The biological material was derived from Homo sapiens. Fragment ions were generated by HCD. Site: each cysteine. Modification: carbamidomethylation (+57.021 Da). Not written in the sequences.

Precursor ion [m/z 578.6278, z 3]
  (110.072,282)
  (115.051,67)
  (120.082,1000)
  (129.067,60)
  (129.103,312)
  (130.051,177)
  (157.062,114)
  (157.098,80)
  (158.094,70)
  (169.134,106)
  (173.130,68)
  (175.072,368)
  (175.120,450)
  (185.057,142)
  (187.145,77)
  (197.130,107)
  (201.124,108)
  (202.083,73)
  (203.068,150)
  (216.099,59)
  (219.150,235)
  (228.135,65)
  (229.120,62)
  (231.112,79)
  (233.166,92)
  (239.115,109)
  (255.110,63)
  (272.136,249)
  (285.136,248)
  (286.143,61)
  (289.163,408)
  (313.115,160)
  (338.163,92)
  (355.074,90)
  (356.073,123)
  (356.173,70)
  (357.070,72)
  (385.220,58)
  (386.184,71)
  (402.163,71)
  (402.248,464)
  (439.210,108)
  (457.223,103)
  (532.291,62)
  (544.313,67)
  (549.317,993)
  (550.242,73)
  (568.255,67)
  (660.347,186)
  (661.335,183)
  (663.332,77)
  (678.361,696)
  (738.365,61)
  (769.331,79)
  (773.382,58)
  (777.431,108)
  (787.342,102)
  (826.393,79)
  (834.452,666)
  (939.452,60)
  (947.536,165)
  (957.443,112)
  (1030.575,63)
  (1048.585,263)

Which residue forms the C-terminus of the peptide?
R = arginine.

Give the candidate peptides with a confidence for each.
DSQAFHTIGVEFLNR (prob. 99%)

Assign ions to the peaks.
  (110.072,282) [Imm-H]
  (115.051,67) [unknown]
  (120.082,1000) [Imm-F]
  (129.067,60) [unknown]
  (129.103,312) [GV-CO internal]
  (130.051,177) [unknown]
  (157.062,114) [unknown]
  (157.098,80) [GV internal]
  (158.094,70) [y1-NH3]
  (169.134,106) [unknown]
  (173.130,68) [unknown]
  (175.072,368) [a2]
  (175.120,450) [y1]
  (185.057,142) [b2-H2O]
  (187.145,77) [unknown]
  (197.130,107) [unknown]
  (201.124,108) [VE-CO internal]
  (202.083,73) [unknown]
  (203.068,150) [b2]
  (216.099,59) [SQ internal]
  (219.150,235) [unknown]
  (228.135,65) [LN internal]
  (229.120,62) [VE internal]
  (231.112,79) [unknown]
  (233.166,92) [unknown]
  (239.115,109) [HT internal]
  (255.110,63) [unknown]
  (272.136,249) [y2-NH3]
  (285.136,248) [FH internal]
  (286.143,61) [GVE internal]
  (289.163,408) [y2]
  (313.115,160) [b3-H2O]
  (338.163,92) [unknown]
  (355.074,90) [unknown]
  (356.073,123) [unknown]
  (356.173,70) [AFH internal]
  (357.070,72) [unknown]
  (385.220,58) [y3-NH3]
  (386.184,71) [FHT internal]
  (402.163,71) [b4]
  (402.248,464) [y3]
  (439.210,108) [unknown]
  (457.223,103) [AFHT internal]
  (532.291,62) [y4-NH3]
  (544.313,67) [unknown]
  (549.317,993) [y4]
  (550.242,73) [unknown]
  (568.255,67) [unknown]
  (660.347,186) [y5-H2O]
  (661.335,183) [y5-NH3]
  (663.332,77) [unknown]
  (678.361,696) [y5]
  (738.365,61) [unknown]
  (769.331,79) [b7-H2O]
  (773.382,58) [unknown]
  (777.431,108) [y6]
  (787.342,102) [b7]
  (826.393,79) [unknown]
  (834.452,666) [y7]
  (939.452,60) [unknown]
  (947.536,165) [y8]
  (957.443,112) [b9]
  (1030.575,63) [y9-H2O]
  (1048.585,263) [y9]